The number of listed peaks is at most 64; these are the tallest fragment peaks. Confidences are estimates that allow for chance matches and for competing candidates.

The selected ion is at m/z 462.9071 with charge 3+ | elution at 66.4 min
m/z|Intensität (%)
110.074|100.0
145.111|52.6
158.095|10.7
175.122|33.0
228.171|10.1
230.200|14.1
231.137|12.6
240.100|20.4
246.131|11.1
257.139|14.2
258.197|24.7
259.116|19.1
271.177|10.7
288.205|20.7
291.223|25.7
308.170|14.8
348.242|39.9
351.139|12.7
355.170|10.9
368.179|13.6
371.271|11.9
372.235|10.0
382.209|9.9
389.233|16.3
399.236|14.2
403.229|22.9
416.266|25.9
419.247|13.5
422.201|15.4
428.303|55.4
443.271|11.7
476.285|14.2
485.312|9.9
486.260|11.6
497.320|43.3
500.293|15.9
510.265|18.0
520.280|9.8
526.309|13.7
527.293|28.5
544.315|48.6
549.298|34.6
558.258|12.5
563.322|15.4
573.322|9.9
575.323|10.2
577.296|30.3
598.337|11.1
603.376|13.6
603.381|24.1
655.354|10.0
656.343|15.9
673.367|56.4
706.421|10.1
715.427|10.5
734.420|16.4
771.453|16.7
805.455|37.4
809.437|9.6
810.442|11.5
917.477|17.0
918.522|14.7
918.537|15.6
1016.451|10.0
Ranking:
* [iTRAQ4plex]-LLGC[Methylthio]HEQQLR (very strong)
Modified residues: an iTRAQ 4-plex tag on the N-terminus and methylthio (MMTS) blocking on C4
Molecular formula: C55[13C]3H99N18[15N]O16S2
Monoisotopic mass: 1385.7030 Da
Error: -2.5 ppm
Backbone bonds with an ion: 9 of 9
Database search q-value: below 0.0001
Protein match: Carbamoyl phosphate synthase large chain (carB, A0A2W1K5Q4)
Organism: Acidithiobacillus ferrooxidans
Precursor neutral mass: 1385.699 Da
Stretches of unproven order: none
Fragment assignments: 110.07 = imm. H, 145.11 = intact tag, 158.10 = y1-17, 175.12 = y1, 230.20 = a1, 258.20 = b1, 271.18 = y2-17, 288.21 = y2, 371.27 = b2, 399.24 = y3-17, 416.27 = y3, 422.20 = b6^2, 428.30 = b3, 527.29 = y4-17, 544.32 = y4, 577.30 = b4, 655.35 = y5-18, 656.34 = y5-17, 673.37 = y5, 810.44 = y6, 1016.45 = y8

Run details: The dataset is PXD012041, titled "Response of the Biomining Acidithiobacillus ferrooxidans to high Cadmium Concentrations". Sample species: Acidithiobacillus ferrooxidans ATCC 53993. Protease for the digest: trypsin. Recorded on TripleTOF 5600.